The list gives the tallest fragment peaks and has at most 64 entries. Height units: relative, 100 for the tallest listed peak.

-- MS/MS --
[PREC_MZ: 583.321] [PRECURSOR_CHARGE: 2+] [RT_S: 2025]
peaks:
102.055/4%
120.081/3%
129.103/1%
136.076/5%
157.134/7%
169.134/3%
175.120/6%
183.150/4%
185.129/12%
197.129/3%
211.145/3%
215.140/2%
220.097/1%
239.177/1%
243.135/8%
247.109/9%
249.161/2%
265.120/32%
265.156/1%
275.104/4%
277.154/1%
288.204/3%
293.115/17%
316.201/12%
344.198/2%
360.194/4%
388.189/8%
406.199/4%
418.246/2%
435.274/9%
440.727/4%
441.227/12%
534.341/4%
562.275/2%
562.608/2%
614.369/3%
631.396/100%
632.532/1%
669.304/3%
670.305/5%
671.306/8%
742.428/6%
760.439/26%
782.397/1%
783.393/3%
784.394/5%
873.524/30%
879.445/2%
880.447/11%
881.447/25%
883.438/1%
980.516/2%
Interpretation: EYLEPVFIR, probability 0.99
PTMs: none | Explained intensity: 70% | Bonds covered: 7 of 8 | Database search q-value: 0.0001 | Order taken from the database: E1-Y2
Interpreted peaks: [(102.055, "a1"), (120.081, "F immonium"), (136.076, "Y immonium"), (169.134, "internal PV-CO"), (175.120, "y1"), (197.129, "internal PV"), (215.140, "internal LE-CO"), (243.135, "internal LE"), (249.161, "internal YL-CO"), (265.120, "a2"), (275.104, "b2-H2O"), (277.154, "internal YL"), (288.204, "y2"), (293.115, "b2"), (316.201, "y5++"), (344.198, "internal PVF"), (388.189, "b3-H2O"), (406.199, "b3"), (418.246, "y3-NH3"), (435.274, "y3"), (534.341, "y4"), (614.369, "y5-NH3"), (631.396, "y5"), (742.428, "y6-H2O"), (760.439, "y6"), (873.524, "y7")]

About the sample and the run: In terms of species, the sample is from Desulfofundulus sp. TPOSR. Experimental condition: strain: TPOSR (DSM 110707); genome: GCF_011393055.1; material: cells; treatment: lactate (20 mM) as electron donor; time: mid-exponential phase. Digestion protease: trypsin. The mass spectrometer used was Orbitrap Exploris 480, with HCD as the fragmentation method.